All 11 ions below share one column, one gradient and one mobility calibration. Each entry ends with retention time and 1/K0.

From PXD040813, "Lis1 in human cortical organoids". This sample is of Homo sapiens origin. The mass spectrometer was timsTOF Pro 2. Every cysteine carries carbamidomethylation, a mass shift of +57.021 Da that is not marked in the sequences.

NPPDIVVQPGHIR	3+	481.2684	34.5	0.782
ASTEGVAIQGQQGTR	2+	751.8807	16.0	0.957
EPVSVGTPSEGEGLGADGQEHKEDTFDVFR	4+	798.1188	53.9	0.968
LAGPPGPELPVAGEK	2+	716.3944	45.5	0.948
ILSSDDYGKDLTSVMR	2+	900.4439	52.1	1.106
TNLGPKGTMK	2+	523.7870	7.3	0.833
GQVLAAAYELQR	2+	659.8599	43.7	0.979
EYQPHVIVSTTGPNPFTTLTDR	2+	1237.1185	62.2	1.252
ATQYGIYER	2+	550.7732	22.0	0.862
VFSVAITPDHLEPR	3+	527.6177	51.8	0.819
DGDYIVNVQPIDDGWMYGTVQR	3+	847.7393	78.2	1.005